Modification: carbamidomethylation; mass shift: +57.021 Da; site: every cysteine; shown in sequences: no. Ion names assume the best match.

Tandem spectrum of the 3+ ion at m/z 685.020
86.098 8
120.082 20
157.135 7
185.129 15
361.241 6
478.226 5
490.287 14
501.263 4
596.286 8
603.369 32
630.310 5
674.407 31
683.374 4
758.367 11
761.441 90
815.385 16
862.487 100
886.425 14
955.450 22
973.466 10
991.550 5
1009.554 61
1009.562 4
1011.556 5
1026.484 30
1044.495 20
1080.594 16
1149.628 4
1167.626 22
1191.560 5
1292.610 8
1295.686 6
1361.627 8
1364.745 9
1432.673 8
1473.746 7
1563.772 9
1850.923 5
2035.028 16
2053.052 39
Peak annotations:
m/z 361.241: y3 +TLK
m/z 490.287: y4 +E
m/z 603.369: y5 +L
m/z 674.407: y6 +A
m/z 761.441: y7 +S
m/z 862.487: y8 +T
m/z 1009.554: y9 +F
m/z 1080.594: y10 +A
m/z 1167.626: y11 +S
m/z 1295.686: y13 +GA
m/z 185.129: b2 +LA
m/z 501.263: b6
m/z 630.310: b7 +E
m/z 758.367: b8 +Q
m/z 815.385: b9 +G
m/z 886.425: b10 +A
m/z 973.466: b11 +S
m/z 1044.495: b12 +A
m/z 1191.560: b13 +F
m/z 1292.610: b14 +T
m/z 1563.772: b17 +SAL
m/z 991.550: y9-H2O
m/z 1850.923: y19-H2O
m/z 955.450: b11-H2O
m/z 1026.484: b12-H2O
m/z 1361.627: b15-H2O
m/z 1432.673: b16-H2O
m/z 157.135: a2
m/z 2053.052: precursor
m/z 86.098: L/I immonium
m/z 120.082: F immonium
First choice: LAASSAEQGASAFTSALETLK [firm]
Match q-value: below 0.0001
Neutral mass: 2052.038 Da
Residues the ladder does not order: L1-A2, A3-A6, T19-K21

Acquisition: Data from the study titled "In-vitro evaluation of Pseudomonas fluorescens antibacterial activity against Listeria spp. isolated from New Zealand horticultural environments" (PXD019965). The material is from Pseudomonas fluorescens. Sample conditions: material: cells; medium: BHI broth; time: 24 h growth; extract: whole-cell lysate, tryptic digest. Digested with trypsin. The instrument in this experiment was TripleTOF 6600.